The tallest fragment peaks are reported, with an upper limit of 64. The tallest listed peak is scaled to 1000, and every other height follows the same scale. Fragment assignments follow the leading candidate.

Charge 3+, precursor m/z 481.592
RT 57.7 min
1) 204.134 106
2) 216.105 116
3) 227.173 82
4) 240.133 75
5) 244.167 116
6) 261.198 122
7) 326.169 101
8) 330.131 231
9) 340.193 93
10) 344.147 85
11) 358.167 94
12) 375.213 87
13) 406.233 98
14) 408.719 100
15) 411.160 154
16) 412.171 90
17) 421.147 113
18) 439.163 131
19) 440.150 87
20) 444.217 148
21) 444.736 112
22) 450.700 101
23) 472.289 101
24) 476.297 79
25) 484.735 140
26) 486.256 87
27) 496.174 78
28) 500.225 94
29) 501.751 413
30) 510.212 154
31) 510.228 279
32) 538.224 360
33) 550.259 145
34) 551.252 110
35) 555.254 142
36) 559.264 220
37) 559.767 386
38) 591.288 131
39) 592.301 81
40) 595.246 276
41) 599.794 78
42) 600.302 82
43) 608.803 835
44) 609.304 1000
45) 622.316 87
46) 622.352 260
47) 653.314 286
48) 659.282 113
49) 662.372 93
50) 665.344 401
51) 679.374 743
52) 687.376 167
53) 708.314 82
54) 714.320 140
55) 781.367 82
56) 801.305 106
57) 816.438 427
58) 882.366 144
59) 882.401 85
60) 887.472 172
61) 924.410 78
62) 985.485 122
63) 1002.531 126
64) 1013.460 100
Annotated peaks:
y2	204.13
b2	227.17
int. VDD	330.13
y7^2	340.19
y8^2	408.72
y10^2	501.75
y11-H2O^2	550.26
y11^2	559.26
y12-H2O^2	599.79
y12^2	608.80
y12^2+i	609.30
y6	622.35
y13^2	665.34
y7	679.37
y8	816.44
y9	887.47
y10-NH3	985.49
Interpretation: LLVDDAHGFGTLGK
Match confidence: 99%
Also possible: none found
Mods: none
Calculated mass: 1441.7565 Da
Intensity explained: 47%
Bonds covered: 9 of 13
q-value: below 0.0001
Neutral mass: 1441.754 Da

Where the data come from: Organism of origin: Flavobacterium johnsoniae. Experimental condition: medium: CYE medium. Enzymatic digestion was performed using trypsin. MS used: timsTOF Pro.